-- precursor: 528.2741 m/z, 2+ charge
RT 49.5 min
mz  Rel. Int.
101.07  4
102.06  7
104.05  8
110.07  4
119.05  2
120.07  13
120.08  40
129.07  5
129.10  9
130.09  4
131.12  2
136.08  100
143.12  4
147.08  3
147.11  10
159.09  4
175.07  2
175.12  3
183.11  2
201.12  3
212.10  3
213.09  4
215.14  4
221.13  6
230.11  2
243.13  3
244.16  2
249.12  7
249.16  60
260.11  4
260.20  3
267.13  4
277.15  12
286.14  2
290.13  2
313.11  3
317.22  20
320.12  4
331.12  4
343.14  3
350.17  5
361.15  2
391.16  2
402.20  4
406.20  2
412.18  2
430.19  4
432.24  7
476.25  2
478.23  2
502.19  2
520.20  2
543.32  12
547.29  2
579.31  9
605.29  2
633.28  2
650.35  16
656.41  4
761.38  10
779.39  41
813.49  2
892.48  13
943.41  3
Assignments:
  147.11 y1 +K
  260.20 y2 +L
  317.22 y3 +G
  432.24 y4 +D
  579.31 y5 +F
  650.35 y6 +A
  779.39 y7 +E
  892.48 y8 +L
  277.15 b2 +YL
  406.20 b3 +E
  129.10 y1-H2O
  130.09 y1-NH3
  761.38 y7-H2O
  249.16 a2
  215.14 int(LE-CO)
  243.13 int(LE)
  286.14 int(DGL)
  320.12 int(FDG)
  391.16 int(AFDG)
  102.06 imm(E)
  120.08 imm(F)
  136.08 imm(Y)
ID: YLEAFDGLK
Certainty: firm, 99%
Modified residues: none; Chemical formula: C50H74N10O15; Precursor error: +0.1 ppm; Share of listed intensity explained: 71%; Bond coverage: 8 of 8; Peptide ends: one end was not made by the enzyme

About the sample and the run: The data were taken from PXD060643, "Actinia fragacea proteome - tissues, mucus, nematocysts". Organism: Actinia fragacea. The sample: extract: SDT buffer protein extract, trypsin digest. The proteins underwent trypsin digestion. For these measurements the instrument was Q Exactive HF.